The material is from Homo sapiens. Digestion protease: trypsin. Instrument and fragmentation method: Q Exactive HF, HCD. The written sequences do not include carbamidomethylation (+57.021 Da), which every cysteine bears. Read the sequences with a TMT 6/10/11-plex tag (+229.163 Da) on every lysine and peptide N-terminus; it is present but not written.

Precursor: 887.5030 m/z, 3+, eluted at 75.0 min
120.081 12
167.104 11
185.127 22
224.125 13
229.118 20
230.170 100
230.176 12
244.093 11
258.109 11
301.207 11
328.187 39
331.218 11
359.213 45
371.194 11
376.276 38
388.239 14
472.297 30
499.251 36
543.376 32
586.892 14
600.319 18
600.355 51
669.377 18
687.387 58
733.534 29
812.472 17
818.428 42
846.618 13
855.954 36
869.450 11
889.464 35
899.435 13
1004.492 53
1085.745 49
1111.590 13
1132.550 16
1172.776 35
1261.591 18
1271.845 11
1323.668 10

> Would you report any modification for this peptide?
Negative.

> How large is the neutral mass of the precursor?
2659.487 Da, obtained as 3 × (m/z − 1.00728).

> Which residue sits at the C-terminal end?
K = lysine.

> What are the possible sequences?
{"ELQSMADQEQVSPAAIKK": 0.99}

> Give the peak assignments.
376.276 y1 +K | 733.534 y2 +K | 846.618 y3 +I | 1085.745 y6 +PAA | 543.376 y6(2+) | 1172.776 y7 +S | 586.892 y7(2+) | 1271.845 y8 +V | 359.213 b1 +E | 472.297 b2 +L | 600.355 b3 +Q | 687.387 b4 +S | 818.428 b5 +M | 889.464 b6 +A | 1004.492 b7 +D | 1132.550 b8 +Q | 1261.591 b9 +E | 669.377 b4-18 | 331.218 a1 | 185.127 int. AI | 244.093 int. DQ | 258.109 int. QE | 230.170 whole tag

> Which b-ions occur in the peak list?
b1, b2, b3, b4, b5, b6, b7, b8 and b9.

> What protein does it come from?
Pyrroline-5-carboxylate reductase 1, mitochondrial (PYCR1, P32322), residues 267 to 284.

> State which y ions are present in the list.
y1, y2, y3, y6, y7 and y8.

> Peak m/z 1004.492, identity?
That's b7 at m/z 1004.492, in other words the first 7 residues (ELQSMAD), charge 1+.